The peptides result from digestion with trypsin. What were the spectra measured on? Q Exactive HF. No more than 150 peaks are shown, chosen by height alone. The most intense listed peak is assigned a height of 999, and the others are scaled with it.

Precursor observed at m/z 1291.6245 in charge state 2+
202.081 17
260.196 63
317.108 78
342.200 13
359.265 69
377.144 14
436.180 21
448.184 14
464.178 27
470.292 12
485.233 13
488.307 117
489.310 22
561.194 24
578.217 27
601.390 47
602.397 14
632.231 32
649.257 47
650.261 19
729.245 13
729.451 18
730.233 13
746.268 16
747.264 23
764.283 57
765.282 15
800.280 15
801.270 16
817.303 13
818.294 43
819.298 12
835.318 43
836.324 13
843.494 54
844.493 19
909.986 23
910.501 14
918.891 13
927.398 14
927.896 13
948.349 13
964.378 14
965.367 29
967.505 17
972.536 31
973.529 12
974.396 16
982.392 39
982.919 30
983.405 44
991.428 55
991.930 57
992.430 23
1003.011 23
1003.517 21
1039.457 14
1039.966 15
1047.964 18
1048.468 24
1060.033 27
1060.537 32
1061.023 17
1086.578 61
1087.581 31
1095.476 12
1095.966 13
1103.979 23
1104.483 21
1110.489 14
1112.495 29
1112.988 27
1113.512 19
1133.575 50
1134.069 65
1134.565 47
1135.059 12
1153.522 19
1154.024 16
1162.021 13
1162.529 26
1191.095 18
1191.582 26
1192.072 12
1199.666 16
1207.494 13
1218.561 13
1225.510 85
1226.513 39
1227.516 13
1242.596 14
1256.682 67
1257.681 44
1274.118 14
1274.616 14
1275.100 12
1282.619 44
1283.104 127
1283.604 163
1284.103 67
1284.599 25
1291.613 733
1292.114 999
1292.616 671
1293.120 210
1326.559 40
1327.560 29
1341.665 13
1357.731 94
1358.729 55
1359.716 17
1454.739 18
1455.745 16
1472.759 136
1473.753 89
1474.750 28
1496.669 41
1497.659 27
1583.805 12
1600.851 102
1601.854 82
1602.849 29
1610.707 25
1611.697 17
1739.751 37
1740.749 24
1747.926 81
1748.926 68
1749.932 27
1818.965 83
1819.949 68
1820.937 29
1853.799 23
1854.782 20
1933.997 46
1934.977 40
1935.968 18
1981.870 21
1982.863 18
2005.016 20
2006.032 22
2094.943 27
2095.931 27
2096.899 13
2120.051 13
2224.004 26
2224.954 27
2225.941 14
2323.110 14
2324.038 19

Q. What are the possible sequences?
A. SNDFNADAFKDTGLNENQIEVIK (prob. 0.99)

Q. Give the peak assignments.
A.
m/z 1292.114: p 2+ iso1
m/z 1291.613: p 2+
m/z 1292.616: p 2+ iso2
m/z 1293.120: p 2+ iso3
m/z 1283.604: p-NH3 2+ iso1
m/z 1472.759: y13
m/z 1283.104: p-NH3 2+
m/z 488.307: y4
m/z 1600.851: y14
m/z 1357.731: y12
m/z 1473.753: y13 iso1
m/z 1225.510: b11
m/z 1818.965: y16
m/z 1601.854: y14 iso1
m/z 1747.926: y15
m/z 317.108: b3
m/z 359.265: y3
m/z 1748.926: y15 iso1
m/z 1284.103: p-NH3 2+ iso2
m/z 1256.682: y11
m/z 1134.069: y20 2+ iso1
m/z 260.196: y2
m/z 1086.578: y9
m/z 991.930: b18 2+ iso1
m/z 764.283: b7
m/z 991.428: b18 2+
m/z 1358.729: y12 iso1
m/z 843.494: y7
m/z 1133.575: y20 2+
m/z 649.257: b6
m/z 601.390: y5
m/z 1134.565: y20 2+ iso2
m/z 1933.997: y17
m/z 1282.619: p-H2O 2+
m/z 1257.681: y11 iso1
m/z 818.294: b8-NH3
m/z 835.318: b8
m/z 1496.669: b14
m/z 1326.559: b12
m/z 1226.513: b11 iso1
m/z 982.392: b9
m/z 1739.751: b16
m/z 632.231: b6-NH3
m/z 1060.537: y19 2+ iso1
m/z 1087.581: y9 iso1
m/z 972.536: y8
m/z 982.919: b18-NH3 2+
m/z 1327.560: b12 iso1
m/z 1112.495: b20 2+
m/z 965.367: b9-NH3
m/z 1602.849: y14 iso2
m/z 1474.750: y13 iso2
m/z 2094.943: b19
m/z 578.217: b5
m/z 1060.033: y19 2+
m/z 1749.932: y15 iso2
m/z 1112.988: b20 2+ iso1
m/z 2095.931: b19 iso1
m/z 464.178: b4
m/z 2224.004: b20
m/z 1162.529: b21 2+ iso1
m/z 1610.707: b15
m/z 1284.599: p-NH3 2+ iso3
m/z 561.194: b5-NH3
m/z 1048.468: b19 2+ iso1
m/z 1740.749: b16 iso1
m/z 1103.979: b20-NH3 2+
m/z 747.264: b7-NH3
m/z 1003.011: y18 2+
m/z 992.430: b18 2+ iso2
m/z 1853.799: b17
m/z 909.986: y16 2+
m/z 489.310: y4 iso1
m/z 2006.032: y18 iso1
m/z 1003.517: y18 2+ iso1
m/z 1104.483: b20-NH3 2+ iso1
m/z 1981.870: b18
m/z 436.180: a4
m/z 2005.016: y18
m/z 1153.522: b21-NH3 2+
m/z 844.493: y7 iso1
m/z 650.261: b6 iso1
m/z 1191.095: y21 2+
m/z 1454.739: y13-H2O
m/z 1047.964: b19 2+
m/z 729.451: y6
m/z 1982.863: b18 iso1
m/z 967.505: y17 2+
m/z 1611.697: b15 iso1
m/z 202.081: b2
m/z 1199.666: y10
m/z 1455.745: y13-H2O iso1
m/z 746.268: b7-H2O
m/z 1154.024: b21-NH3 2+ iso1
m/z 765.282: b7 iso1
m/z 1039.966: b19-NH3 2+ iso1
m/z 927.398: b17 2+
m/z 448.184: DFNA internal
m/z 1039.457: b19-NH3 2+
m/z 377.144: NDF internal
m/z 964.378: b9-H2O
m/z 1110.489: b10
m/z 602.397: y5 iso1
m/z 817.303: b8-H2O
m/z 1218.561: b22 2+
m/z 342.200: IEV internal
m/z 1227.516: b11 iso2
m/z 485.233: ENQI internal
m/z 927.896: b17 2+ iso1
m/z 1207.494: b11-H2O
m/z 836.324: b8 iso1
m/z 918.891: b17-NH3 2+
m/z 1162.021: b21 2+
m/z 470.292: y4-H2O
m/z 819.298: b8-NH3 iso1
m/z 1583.805: y14-NH3
m/z 1135.059: y20 2+ iso3